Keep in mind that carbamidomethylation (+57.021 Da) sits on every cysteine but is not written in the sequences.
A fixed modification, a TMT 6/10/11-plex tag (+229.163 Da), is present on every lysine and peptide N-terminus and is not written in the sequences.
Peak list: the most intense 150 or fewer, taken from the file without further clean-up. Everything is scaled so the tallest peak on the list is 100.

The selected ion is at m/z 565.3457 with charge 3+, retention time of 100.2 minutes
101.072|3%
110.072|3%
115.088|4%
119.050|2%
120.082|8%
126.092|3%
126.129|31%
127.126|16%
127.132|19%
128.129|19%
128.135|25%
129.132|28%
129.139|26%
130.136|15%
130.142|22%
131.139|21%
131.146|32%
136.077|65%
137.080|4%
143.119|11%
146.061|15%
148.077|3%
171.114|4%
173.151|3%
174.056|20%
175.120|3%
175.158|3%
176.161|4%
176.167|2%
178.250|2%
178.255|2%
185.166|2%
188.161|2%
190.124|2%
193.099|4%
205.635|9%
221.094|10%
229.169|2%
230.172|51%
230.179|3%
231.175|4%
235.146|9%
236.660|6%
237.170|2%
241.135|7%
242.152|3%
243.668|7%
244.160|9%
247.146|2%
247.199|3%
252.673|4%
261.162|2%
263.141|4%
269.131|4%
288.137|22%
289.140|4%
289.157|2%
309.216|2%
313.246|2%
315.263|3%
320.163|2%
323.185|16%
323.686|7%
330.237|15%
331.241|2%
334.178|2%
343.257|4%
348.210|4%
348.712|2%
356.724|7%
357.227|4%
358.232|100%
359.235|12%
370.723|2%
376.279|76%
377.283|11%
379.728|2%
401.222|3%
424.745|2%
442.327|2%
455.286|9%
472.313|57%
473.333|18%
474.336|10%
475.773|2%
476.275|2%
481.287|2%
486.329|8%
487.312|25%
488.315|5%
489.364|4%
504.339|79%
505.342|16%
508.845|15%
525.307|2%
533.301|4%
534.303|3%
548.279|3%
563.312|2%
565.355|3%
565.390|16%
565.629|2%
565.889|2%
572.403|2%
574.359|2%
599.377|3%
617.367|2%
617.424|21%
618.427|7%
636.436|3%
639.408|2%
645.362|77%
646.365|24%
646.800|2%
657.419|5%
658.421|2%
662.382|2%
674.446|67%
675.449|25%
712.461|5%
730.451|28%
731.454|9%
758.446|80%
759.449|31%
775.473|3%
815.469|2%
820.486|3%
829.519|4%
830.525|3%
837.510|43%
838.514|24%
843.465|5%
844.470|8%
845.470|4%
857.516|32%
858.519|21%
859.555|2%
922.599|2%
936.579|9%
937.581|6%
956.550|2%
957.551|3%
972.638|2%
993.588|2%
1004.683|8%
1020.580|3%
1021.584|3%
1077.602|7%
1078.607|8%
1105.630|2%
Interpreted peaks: 376.279 (y(1)); 504.339 (y(2)); 252.673 (y(2) 2+); 617.424 (y(3)); 309.216 (y(3) 2+); 674.446 (y(4)); 837.510 (y(5)); 936.579 (y(6)); 358.232 (b(1)); 455.286 (b(2)); 645.362 (b(3)); 758.446 (b(4)); 857.516 (b(5)); 1020.580 (b(6)); 1077.602 (b(7)); 486.329 (y(2)-H2O); 487.312 (y(2)-NH3); 244.160 (y(2)-NH3 2+); 657.419 (y(4)-NH3); 820.486 (y(5)-NH3); 330.237 (a(1)); 617.367 (a(3)); 730.451 (a(4)); 829.519 (a(5)); 143.119 (internal-GL-CO); 171.114 (internal-GL); 193.099 (internal-YG-CO); 221.094 (internal-YG); 235.146 (internal-VY-CO); 242.152 (internal-LQ); 263.141 (internal-VY); 288.137 (internal-PW[Trp->Kynurenin]); 320.163 (internal-VYG); 334.178 (internal-YGL); 401.222 (internal-PW[Trp->Kynurenin]I); 101.072 (immonium Q); 136.077 (immonium Y); 230.172 (whole tag); 126.129 (tag reporter); 127.126 (tag reporter); 127.132 (tag reporter); 128.129 (tag reporter); 128.135 (tag reporter); 129.132 (tag reporter); 129.139 (tag reporter); 130.136 (tag reporter); 130.142 (tag reporter); 131.139 (tag reporter); 131.146 (tag reporter); 137.080 (immonium Y 13C); 231.175 (whole tag 13C); 289.140 (internal-PW[Trp->Kynurenin] 13C); 331.241 (a(1) 13C); 359.235 (b(1) 13C); 377.283 (y(1) 13C); 488.315 (y(2)-NH3 13C); 505.342 (y(2) 13C); 618.427 (y(3) 13C); 646.365 (b(3) 13C); 658.421 (y(4)-NH3 13C); 675.449 (y(4) 13C); 731.454 (a(4) 13C); 759.449 (b(4) 13C); 830.525 (a(5) 13C); 838.514 (y(5) 13C); 858.519 (b(5) 13C); 937.581 (y(6) 13C); 1021.584 (b(6) 13C); 1078.607 (b(7) 13C)
Interpretation: QPW[Trp->Kynurenin]IVYGLQK
Confidence: strong, 90%
PTMs: oxidation to kynurenine on W3
Monoisotopic mass: 1692.9969 Da
Explained intensity: 77%
Backbone bonds with an ion: 9 of 9
From protein: Cytochrome bd ubiquinol oxidase subunit I (Dhaf_1310, B8G248)
Protein positions: 389-398
Species: Desulfitobacterium hafniense
Neutral mass: 1693.015 Da
Order taken from the database: none

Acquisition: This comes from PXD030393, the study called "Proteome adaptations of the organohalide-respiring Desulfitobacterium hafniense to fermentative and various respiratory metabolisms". This one is from Desulfitobacterium hafniense DCB-2. Experimental condition: strain: DCB-2; material: cells; extract: OFF-Gel peptide fraction; fraction: 12. enzyme=trypsin. Instrument: Orbitrap Fusion Lumos, HCD.